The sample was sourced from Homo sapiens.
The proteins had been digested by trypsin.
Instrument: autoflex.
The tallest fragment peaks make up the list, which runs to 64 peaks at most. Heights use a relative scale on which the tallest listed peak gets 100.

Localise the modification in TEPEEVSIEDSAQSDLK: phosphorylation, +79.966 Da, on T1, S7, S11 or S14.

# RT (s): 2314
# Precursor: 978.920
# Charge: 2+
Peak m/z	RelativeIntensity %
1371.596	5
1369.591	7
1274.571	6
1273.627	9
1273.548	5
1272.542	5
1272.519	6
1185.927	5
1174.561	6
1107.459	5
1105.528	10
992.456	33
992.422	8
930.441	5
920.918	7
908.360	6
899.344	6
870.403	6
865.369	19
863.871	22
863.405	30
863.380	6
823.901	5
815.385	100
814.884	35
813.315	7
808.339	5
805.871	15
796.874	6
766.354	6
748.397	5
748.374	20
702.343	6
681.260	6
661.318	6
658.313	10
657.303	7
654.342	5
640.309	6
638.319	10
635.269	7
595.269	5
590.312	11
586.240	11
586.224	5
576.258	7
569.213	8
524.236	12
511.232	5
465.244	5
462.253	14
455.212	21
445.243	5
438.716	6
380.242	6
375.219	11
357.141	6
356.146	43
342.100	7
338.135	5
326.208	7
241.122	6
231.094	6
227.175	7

For y7+ at 748.374, y8+ at 863.405 and y9+ at 992.456, S7 gives a match and placement on S11 gives none. Evidence: b2+ at 231.094, b5+ at 586.240 and y15++ at 863.871. Fits S7. Does not fit T1. The ions y7+ at 748.374, y8+ at 863.405 and y9+ at 992.456 fit S7 and not S14. The residue carrying it is S7: TEPEEVS[Phospho]IEDSAQSDLK.

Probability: 0.99
Annotated peaks:
  231.094 b2+
  375.219 y3+
  455.212 internal-PEEV
  462.253 y4+
  586.240 b5+
  590.312 y5+
  748.374 y7+
  766.354 y14-H3PO4++
  814.884 y15-H3PO4++
  863.405 y8+
  863.871 y15++
  992.456 y9+
  1105.528 y10+
  1174.561 y11-H3PO4+
  1272.542 y11+
  1273.548 y11+ isotope
  1273.627 y12-H3PO4+
  1371.596 y12+